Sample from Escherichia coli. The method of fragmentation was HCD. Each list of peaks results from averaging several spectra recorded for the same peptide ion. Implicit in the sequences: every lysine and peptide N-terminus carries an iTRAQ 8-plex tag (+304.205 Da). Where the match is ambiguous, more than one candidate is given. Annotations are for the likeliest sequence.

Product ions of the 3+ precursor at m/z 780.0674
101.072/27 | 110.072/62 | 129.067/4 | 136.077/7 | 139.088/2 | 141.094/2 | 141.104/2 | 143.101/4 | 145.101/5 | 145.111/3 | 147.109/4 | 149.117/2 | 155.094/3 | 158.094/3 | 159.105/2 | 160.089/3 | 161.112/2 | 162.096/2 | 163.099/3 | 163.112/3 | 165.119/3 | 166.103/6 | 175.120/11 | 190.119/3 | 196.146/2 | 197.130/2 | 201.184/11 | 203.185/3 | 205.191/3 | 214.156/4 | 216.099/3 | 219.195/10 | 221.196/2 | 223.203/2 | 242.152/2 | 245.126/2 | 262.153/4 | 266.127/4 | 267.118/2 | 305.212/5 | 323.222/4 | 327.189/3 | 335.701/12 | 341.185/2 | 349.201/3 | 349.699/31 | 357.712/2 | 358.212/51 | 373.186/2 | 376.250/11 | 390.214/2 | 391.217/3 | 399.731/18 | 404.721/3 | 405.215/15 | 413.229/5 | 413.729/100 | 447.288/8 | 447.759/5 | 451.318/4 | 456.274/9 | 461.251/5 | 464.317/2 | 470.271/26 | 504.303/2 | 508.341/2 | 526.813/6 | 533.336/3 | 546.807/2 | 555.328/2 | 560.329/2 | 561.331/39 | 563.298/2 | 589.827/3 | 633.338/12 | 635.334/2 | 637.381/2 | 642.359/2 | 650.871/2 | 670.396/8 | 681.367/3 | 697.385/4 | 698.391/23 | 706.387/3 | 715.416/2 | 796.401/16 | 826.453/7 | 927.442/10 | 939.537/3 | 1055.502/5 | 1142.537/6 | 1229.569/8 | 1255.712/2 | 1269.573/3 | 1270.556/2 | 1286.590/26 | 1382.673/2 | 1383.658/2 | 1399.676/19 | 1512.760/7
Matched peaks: [(175.12, "y1+"), (262.15, "y2+"), (390.21, "y3+"), (461.25, "y4+"), (633.34, "y6+"), (796.40, "y7+"), (927.44, "y8+"), (1055.50, "y9+"), (1142.54, "y10+"), (1229.57, "y11+"), (1286.59, "y12+"), (1399.68, "y13+"), (1512.76, "y14+"), (376.25, "b1+"), (447.29, "b2+"), (561.33, "b3+"), (698.39, "b4+"), (349.70, "b4++"), (826.45, "b5+"), (413.73, "b5++"), (939.54, "b6+"), (470.27, "b6++"), (526.81, "b7++"), (555.33, "b8++"), (642.36, "b10++"), (706.39, "b11++"), (158.09, "y1-NH3+"), (245.13, "y2-NH3+"), (373.19, "y3-NH3+"), (1269.57, "y12-NH3+"), (681.37, "b4-NH3+"), (341.19, "b4-NH3++"), (404.72, "b5-H2O++"), (405.22, "b5-NH3++"), (546.81, "b8-NH3++"), (589.83, "b9-H2O++"), (697.39, "b11-H2O++"), (533.34, "a3+"), (670.40, "a4+"), (214.16, "internal QI-CO"), (216.10, "internal SQ"), (242.15, "internal QI"), (266.13, "internal HQ"), (101.07, "immonium Q"), (110.07, "immonium H"), (136.08, "immonium Y"), (305.21, "whole tag"), (1270.56, "y12-NH3+ M+1")]
Best hit: AANHQIIGSSQMYATAQSR
Confidence in the match: 0.99
Mods: only the fixed ones
Formula: C91[13C]7H160N31[15N]O32S
Explained intensity: 70%
Source protein: UPF0339 protein YegP (yegP, P76402)
Location: 72-90
Protein's organism: Escherichia coli